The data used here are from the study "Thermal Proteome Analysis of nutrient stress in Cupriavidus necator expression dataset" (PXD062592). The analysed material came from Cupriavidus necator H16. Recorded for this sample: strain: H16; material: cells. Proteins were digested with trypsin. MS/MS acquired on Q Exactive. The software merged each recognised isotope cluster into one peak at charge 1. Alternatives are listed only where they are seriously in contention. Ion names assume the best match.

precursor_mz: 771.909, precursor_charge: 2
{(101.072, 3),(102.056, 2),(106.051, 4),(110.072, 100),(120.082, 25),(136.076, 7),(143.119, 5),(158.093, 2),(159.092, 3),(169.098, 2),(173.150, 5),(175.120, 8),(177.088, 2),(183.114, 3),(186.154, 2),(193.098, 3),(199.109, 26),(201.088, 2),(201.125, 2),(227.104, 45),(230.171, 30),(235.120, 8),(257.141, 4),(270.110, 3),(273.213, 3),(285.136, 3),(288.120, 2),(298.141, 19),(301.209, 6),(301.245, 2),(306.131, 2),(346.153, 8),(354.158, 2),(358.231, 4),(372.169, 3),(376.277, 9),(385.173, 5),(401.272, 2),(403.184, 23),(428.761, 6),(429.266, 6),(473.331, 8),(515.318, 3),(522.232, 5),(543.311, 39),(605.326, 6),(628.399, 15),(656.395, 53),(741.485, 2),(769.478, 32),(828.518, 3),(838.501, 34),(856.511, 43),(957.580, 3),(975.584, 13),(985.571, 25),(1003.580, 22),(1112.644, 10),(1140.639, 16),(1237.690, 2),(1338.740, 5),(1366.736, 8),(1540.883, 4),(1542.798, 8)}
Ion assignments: y1 +S 106.05; y2 +A 177.09; y3 +E 306.13; y4 +P 403.18; b1 +[TMT6plex]-A 301.21; b2 +G 358.23; b3 +A 429.27; b4 +N 543.31; b5 +I 656.40; b6 +I 769.48; b7 +S 856.51; b8 +F 1003.58; b9 +H 1140.64; b10 +P 1237.69; b11 +E 1366.74; y3-H2O 288.12; y4-H2O 385.17; y5-H2O 522.23; b7-H2O 838.50; b8-H2O 985.57; a1 273.21; a3 401.27; a4 515.32; a5 628.40; a6 741.49; a7 828.52; a8 975.58; a9 1112.64; a11 1338.74; int IS-H2O 183.11; int PE-CO 199.11; int EA 201.09; int IS 201.13; int PE 227.10; int HP 235.12; int FH-CO 257.14; int FH 285.14; int PEA 298.14; int SFH-H2O 354.16; int SFH 372.17; immonium E 102.06; immonium H 110.07; immonium F 120.08; tag ion 230.17
Call: [TMT6plex]-AGANIISFHPEAS
Estimated confidence: 70%
Next best: [TMT6plex]-AGANLISFHPEAS [30%]